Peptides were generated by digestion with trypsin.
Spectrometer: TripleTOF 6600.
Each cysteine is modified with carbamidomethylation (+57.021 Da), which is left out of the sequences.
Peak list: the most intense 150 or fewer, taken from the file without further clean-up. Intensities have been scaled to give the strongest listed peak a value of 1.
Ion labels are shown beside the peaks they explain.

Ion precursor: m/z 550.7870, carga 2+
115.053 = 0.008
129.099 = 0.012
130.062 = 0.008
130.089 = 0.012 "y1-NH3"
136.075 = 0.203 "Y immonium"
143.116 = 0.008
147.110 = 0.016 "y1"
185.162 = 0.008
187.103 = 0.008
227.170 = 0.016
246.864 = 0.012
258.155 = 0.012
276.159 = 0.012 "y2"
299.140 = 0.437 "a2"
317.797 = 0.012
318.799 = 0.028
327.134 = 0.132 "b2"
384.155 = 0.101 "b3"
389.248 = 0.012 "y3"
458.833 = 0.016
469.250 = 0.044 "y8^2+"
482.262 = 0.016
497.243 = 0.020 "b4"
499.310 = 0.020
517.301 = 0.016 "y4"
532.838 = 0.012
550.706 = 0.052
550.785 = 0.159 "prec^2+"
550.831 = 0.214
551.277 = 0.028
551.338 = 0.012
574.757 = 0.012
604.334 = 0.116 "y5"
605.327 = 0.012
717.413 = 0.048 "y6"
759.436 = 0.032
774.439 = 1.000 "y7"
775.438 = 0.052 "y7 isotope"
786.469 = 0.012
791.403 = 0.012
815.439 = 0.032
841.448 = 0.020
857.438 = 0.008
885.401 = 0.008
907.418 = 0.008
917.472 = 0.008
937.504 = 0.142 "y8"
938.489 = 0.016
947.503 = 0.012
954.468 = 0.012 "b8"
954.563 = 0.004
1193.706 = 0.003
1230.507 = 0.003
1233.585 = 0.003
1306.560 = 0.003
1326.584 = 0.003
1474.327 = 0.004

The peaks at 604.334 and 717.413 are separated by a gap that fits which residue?
A difference of 113.079 is observed; it matches leucine or isoleucine (L/I), residue mass 113.084.

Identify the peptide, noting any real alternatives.
YYGISQIEK
Confidence: 99%
Not ruled out: none found

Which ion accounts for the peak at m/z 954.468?
It is b8 at m/z 954.468: the first 8 residues (YYGISQIE), charge 1+.

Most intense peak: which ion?
The ion y7 accounts for m/z 774.439: the last 7 residues (GISQIEK), charge 1+.

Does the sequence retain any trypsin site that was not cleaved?
There are none.